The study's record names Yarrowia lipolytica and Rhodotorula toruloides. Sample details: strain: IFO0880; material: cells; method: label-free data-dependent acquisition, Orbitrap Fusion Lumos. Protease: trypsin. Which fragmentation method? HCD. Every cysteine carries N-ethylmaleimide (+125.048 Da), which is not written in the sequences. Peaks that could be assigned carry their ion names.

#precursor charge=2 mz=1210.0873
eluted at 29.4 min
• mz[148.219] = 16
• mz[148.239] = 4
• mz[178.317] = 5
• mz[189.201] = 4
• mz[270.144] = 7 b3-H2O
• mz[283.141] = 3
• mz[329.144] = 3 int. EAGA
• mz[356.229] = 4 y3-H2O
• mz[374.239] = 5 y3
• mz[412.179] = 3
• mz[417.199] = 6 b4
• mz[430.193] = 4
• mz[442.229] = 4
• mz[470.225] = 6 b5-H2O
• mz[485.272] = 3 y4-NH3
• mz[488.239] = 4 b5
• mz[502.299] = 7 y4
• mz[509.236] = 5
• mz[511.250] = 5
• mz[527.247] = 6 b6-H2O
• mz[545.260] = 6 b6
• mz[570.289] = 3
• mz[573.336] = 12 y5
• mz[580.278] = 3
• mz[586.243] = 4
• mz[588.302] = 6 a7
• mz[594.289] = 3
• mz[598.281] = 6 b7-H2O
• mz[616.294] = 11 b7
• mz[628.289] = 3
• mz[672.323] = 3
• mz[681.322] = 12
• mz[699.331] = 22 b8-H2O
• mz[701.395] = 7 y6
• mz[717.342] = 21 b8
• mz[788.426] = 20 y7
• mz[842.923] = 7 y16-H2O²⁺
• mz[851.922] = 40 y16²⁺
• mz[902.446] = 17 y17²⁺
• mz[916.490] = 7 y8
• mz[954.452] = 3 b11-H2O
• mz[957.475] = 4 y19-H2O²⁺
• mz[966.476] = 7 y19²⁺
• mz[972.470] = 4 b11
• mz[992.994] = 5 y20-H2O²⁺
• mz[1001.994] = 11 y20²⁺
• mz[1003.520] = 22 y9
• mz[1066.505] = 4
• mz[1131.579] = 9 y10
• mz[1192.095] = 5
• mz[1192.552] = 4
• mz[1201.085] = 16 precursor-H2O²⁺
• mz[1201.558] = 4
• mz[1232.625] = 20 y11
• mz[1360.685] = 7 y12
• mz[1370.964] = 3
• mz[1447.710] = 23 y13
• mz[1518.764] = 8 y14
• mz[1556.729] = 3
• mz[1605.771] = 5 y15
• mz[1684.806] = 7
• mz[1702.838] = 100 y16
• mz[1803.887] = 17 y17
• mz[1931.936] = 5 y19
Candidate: SSIEAGATPSASQTQSQSQAQQVK
P(correct): 0.99
Not ruled out: none in contention
Modifications: none
Chemical formula: C97H163N31O41
Calculated mass: 2418.1623 Da
Precursor error: -0.9 ppm
Intensity explained: 81%
Cleavages seen: 18 of 23
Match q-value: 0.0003
Protein match: BY PROTMAP: gi|647394951|emb|CDR36187.1| RHTO0S01e16160g1_1 [Rhodosporidium toruloides] (FGENESH: predicted gene_1.739, A0A0K3C7R9)
Residues the ladder does not order: S1-E4, Q22-K24